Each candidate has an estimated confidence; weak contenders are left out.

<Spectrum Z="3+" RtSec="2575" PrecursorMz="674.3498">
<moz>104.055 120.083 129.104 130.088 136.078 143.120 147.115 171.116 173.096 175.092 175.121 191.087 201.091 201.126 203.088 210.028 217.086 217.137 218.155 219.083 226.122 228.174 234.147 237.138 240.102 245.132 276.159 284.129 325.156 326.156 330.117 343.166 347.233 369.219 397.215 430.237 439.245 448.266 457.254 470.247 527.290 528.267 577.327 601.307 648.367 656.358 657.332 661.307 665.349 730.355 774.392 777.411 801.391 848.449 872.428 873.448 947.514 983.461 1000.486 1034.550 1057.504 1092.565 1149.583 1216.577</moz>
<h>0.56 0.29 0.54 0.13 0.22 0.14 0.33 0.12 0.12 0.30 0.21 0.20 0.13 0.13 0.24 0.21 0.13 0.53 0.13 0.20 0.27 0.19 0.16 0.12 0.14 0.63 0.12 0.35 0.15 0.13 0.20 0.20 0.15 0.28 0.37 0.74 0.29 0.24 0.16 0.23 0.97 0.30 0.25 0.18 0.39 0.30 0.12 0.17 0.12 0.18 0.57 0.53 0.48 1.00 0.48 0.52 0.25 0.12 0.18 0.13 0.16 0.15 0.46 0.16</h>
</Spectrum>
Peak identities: y1 147.115 | y2 234.147 | y3 347.233 | y5 577.327 | y6 648.367 | y7 777.411 | y8 848.449 | y9 947.514 | y10 1034.550 | b2 203.088 | b6 661.307 | b7 774.392 | y1-H2O 129.104 | y1-NH3 130.088 | b5-H2O 528.267 | b10-NH3 1057.504 | a2 175.092 | immonium M 104.055
Putative peptide: MANKTDLVNSVAEATELSK
Chance of being right: 90%
Runners-up: nothing close
Elemental formula: C84H145N23O32S
Calculated monoisotopic mass: 2020.0147 Da
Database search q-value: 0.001
Taxon: Brochothrix thermosphacta
Measured neutral mass: 2020.028 Da
Order not fixed by the main ion series: M1-A2, N3-D6, V8-N9, T15-E16

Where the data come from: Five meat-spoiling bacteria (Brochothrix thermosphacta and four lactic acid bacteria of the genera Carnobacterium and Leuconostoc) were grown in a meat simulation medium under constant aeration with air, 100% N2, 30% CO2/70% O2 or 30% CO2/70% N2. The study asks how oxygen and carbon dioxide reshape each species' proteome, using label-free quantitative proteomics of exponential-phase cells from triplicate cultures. The protease here was trypsin. Data were collected with HCD fragmentation on Q Exactive HF-X.